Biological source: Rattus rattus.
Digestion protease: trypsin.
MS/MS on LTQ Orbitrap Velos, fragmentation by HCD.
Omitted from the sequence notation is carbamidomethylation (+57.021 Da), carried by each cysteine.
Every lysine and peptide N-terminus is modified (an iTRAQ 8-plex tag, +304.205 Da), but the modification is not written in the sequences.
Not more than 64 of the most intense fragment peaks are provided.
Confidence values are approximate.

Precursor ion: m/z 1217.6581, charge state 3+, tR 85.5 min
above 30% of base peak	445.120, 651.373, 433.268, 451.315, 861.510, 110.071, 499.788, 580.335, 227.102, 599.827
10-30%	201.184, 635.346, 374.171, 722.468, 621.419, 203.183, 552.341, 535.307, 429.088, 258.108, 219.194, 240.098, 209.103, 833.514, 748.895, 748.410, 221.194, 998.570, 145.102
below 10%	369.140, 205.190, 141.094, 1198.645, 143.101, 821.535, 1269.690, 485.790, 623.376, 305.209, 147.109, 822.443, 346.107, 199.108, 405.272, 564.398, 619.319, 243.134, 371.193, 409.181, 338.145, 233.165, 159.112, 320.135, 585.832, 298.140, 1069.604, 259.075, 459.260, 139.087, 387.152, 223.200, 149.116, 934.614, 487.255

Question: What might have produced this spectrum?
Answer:
1. QFAPIHAEAPEFIEM(ox)SVEQEILVTGIK: 99%

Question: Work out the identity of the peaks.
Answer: 451.32 y1, 564.40 y2, 621.42 y3, 722.47 y4, 821.54 y5, 934.61 y6, 433.27 b1, 580.34 b2, 651.37 b3, 861.51 b5, 998.57 b6, 499.79 b6(2+), 1069.60 b7, 535.31 b7(2+), 1198.65 b8, 599.83 b8(2+), 1269.69 b9, 635.35 b9(2+), 405.27 a1, 552.34 a2, 623.38 a3, 833.51 a5, 199.11 int(PE-CO), 209.10 int(HA), 227.10 int(PE), 240.10 int(EQ-H2O), 243.13 int(IE), 258.11 int(EQ), 298.14 int(EAP), 320.14 int(HAE-H2O), 338.15 int(HAE), 369.14 int(EQE-H2O), 371.19 int(QEI), 374.17 int(PEF), 387.15 int(EQE), 409.18 int(HAEA), 487.26 int(PEFI), 619.32 int(PIHAEA), 110.07 imm H, 305.21 tag ion

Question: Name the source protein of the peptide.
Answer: ATP synthase F(1) complex catalytic subunit beta, mitochondrial (Atp5f1b, P10719, Rattus norvegicus), residues 162 to 188; number of other genes with the same peptide: 1.

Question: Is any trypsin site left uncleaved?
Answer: There are none.